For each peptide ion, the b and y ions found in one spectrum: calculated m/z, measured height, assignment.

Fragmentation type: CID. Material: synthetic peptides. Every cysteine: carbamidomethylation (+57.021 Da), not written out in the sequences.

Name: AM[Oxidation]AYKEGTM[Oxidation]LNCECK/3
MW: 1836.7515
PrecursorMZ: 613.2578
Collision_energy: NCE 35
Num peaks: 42
219.080 4 b2+
290.117 3 b3+
291.141 1 b5++
298.612 1 y4++
307.143 2 y2+
355.633 1 y5++
355.663 1 b6++
384.173 1 b7++
412.175 1 y6++
434.697 1 b8++
436.186 1 y3+
453.180 2 b4+
485.693 2 y7++
508.215 4 b9++
536.217 2 y8++
564.728 4 y9++
564.757 4 b10++
581.275 5 b5+
596.217 6 y4+
621.778 1 b11++
629.249 1 y10++
693.297 6 y11++
701.794 2 b12++
710.260 10 y5+
710.318 10 b6+
766.315 5 b13++
767.339 1 b7+
774.828 21 y12++
810.347 100 y13++
823.344 7 y6+
846.330 3 b14++
868.387 3 b8+
883.864 2 y14++
970.379 1 y7+
1015.422 1 b9+
1071.427 1 y8+
1128.448 1 y9+
1128.506 1 b10+
1242.549 1 b11+
1257.491 1 y10+
1402.580 1 b12+
1548.649 1 y12+

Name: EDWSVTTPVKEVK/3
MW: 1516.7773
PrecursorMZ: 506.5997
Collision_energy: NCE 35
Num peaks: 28
147.113 1 y1+
188.116 1 y3++
245.077 1 b2+
246.181 5 y2+
252.163 1 y4++
350.224 3 y6++
375.224 23 y3+
400.747 11 y7++
431.156 1 b3+
451.271 100 y8++
500.806 10 y9++
518.188 1 b4+
544.322 27 y10++
572.288 1 b10++
602.387 1 y5+
617.257 1 b5+
636.809 2 b11++
637.361 10 y11++
686.343 1 b12++
694.875 1 y12++
699.440 2 y6+
718.304 1 b6+
800.488 1 y7+
819.352 1 b7+
901.535 1 y8+
916.405 1 b8+
1015.473 1 b9+
1273.715 1 y11+

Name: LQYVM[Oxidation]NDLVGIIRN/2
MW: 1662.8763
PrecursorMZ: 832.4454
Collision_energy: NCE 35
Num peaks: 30
242.150 3 b2+
289.162 10 y2+
402.246 42 y3+
405.213 12 b3+
504.282 5 b4+
507.291 1 y9++
515.330 9 y4+
572.352 100 y5+
580.808 3 y10++
630.342 1 y11++
651.317 8 b5+
671.420 35 y6+
711.874 36 y12++
765.360 7 b6+
766.419 34 b13++
775.903 12 y13++
784.504 22 y7+
880.387 10 b7+
899.531 10 y8+
993.471 14 b8+
1013.574 21 y9+
1092.539 39 b9+
1149.561 5 b10+
1160.609 34 y10+
1259.678 22 y11+
1262.645 29 b11+
1375.729 12 b12+
1422.741 36 y12+
1531.830 1 b13+
1550.800 1 y13+

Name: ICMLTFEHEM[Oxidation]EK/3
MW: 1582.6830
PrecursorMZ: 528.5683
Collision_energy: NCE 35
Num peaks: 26
212.099 1 y3++
274.122 11 b2+
276.155 1 y2+
345.150 1 y5++
405.162 2 b3+
409.671 1 y6++
423.191 1 y3+
483.205 2 y7++
516.736 2 b8++
518.247 1 b4+
533.729 2 y8++
552.233 1 y4+
581.257 1 b9++
590.271 9 y9++
619.294 1 b5+
655.791 100 y10++
689.292 2 y5+
719.296 1 b11++
735.807 54 y11++
766.363 1 b6+
818.335 1 y6+
895.405 1 b7+
965.403 1 y7+
1066.451 1 y8+
1161.507 1 b9+
1179.535 1 y9+

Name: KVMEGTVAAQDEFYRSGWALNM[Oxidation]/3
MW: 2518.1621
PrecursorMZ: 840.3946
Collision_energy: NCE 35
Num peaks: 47
280.096 8 y2+
359.211 1 b3+
373.199 1 b7++
393.180 5 y3+
444.236 1 b9++
464.217 10 y4+
488.254 1 b4+
508.266 1 b10++
545.275 1 b5+
557.261 3 y9++
630.300 3 b12++
630.795 3 y10++
646.323 3 b6+
650.297 4 y5+
695.316 2 y11++
703.835 2 b13++
707.318 5 y6+
745.391 5 b7+
794.350 9 y7+
816.428 4 b8+
816.859 4 y13++
852.378 1 y14++
863.417 21 b15++
887.466 3 b9+
887.896 3 y15++
906.933 10 b16++
935.444 18 b17++
937.431 1 y16++
950.451 5 y8+
987.954 1 y17++
1015.524 2 b10+
1016.465 3 y18++
1028.483 68 b18++
1064.002 56 b19++
1080.986 2 y19++
1113.515 6 y9+
1120.544 100 b20++
1130.551 3 b11+
1146.507 2 y20++
1177.565 41 b21++
1196.041 1 y21++
1259.594 1 b12+
1260.583 2 y10+
1389.626 1 y11+
1406.662 1 b13+
1504.653 1 y12+
1569.725 1 b14+

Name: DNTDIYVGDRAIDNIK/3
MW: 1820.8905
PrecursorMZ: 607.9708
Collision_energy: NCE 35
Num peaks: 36
230.077 12 b2+
245.137 2 y4++
260.197 6 y2+
331.125 8 b3+
337.198 1 y6++
374.240 9 y3+
415.248 3 y7++
446.152 6 b4+
472.762 4 y8++
489.267 4 y4+
501.272 22 y9++
550.807 17 y10++
559.236 20 b5+
575.262 7 b10++
602.351 1 y5+
610.781 1 b11++
632.338 75 y11++
667.323 2 b12++
673.388 3 y6+
688.880 42 y12++
722.299 3 b6+
724.836 16 b13++
746.394 71 y13++
781.858 4 b14++
796.918 100 y14++
821.368 2 b7+
829.489 4 y7+
838.400 4 b15++
878.389 1 b8+
944.516 1 y8+
993.416 1 b9+
1001.537 1 y9+
1100.606 1 y10+
1149.517 1 b10+
1220.554 1 b11+
1263.669 1 y11+

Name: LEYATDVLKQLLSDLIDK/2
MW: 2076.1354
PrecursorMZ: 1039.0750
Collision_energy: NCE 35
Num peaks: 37
375.224 26 y3+
406.197 12 b3+
488.308 39 y4+
517.282 12 b9++
578.282 2 b5+
603.335 17 y5+
637.853 18 b11++
643.390 10 y11++
690.367 48 y6+
693.309 23 b6+
694.395 19 b12++
737.911 3 b13++
750.438 32 y13++
792.377 13 b7+
795.425 59 b14++
803.451 27 y7+
836.480 34 y15++
905.461 31 b8+
908.509 100 b16++
916.535 38 y8+
918.012 23 y16++
982.533 61 y17++
1044.594 10 y9+
1161.615 13 b10+
1172.688 35 y10+
1274.699 18 b11+
1285.773 28 y11+
1384.841 17 y12+
1387.783 26 b12+
1474.815 4 b13+
1499.868 2 y13+
1589.842 21 b14+
1600.916 8 y14+
1671.953 1 y15+
1816.010 7 b16+
1835.016 9 y16+
1931.037 12 b17+

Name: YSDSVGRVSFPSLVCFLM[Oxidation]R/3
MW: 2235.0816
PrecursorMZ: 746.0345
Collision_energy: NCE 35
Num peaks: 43
218.123 1 y3++
251.103 5 b2+
322.154 11 y2+
366.130 7 b3+
371.672 13 y5++
383.180 7 b7++
421.207 14 y6++
435.238 16 y3+
453.162 9 b4+
476.230 10 b9++
521.265 6 y8++
549.764 15 b10++
552.230 8 b5+
569.791 100 y9++
582.307 35 y4+
598.291 28 b11++
609.251 12 b6+
641.807 28 b12++
643.325 41 y10++
698.349 55 b13++
747.883 1 b14++
765.353 9 b7+
814.426 18 y13++
827.898 26 b15++
841.406 68 y6+
842.937 74 y14++
864.421 25 b8+
892.471 39 y15++
935.987 23 y16++
951.453 64 b9+
954.490 33 y7+
957.975 16 b17++
993.500 36 y17++
1031.492 25 b18++
1037.016 20 y18++
1041.522 17 y8+
1098.521 88 b10+
1138.575 32 y9+
1195.574 1 b11+
1282.606 4 b12+
1285.643 3 y10+
1395.690 6 b13+
1494.759 4 b14+

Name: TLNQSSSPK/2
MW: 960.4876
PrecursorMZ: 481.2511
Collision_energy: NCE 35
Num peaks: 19
147.113 8 y1+
209.618 4 y4++
215.139 24 b2+
244.166 12 y2+
253.134 3 y5++
317.164 2 y6++
329.182 5 b3+
331.198 19 y3+
374.185 12 y7++
418.230 9 y4+
430.727 10 y8++
457.241 31 b4+
505.262 21 y5+
631.305 11 b6+
633.320 16 y6+
718.337 6 b7+
747.363 100 y7+
815.389 7 b8+
860.447 1 y8+

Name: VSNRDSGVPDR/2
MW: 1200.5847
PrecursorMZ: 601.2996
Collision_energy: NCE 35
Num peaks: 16
175.119 13 y1+
373.177 3 y7++
387.199 22 y3+
451.228 2 y8++
457.252 4 b4+
486.267 5 y4+
508.249 3 y9++
543.289 22 y5+
551.765 8 y10++
572.279 67 b5+
630.321 72 y6+
745.348 8 y7+
815.401 32 b8+
901.449 1 y8+
1027.480 100 b10+
1102.524 1 y10+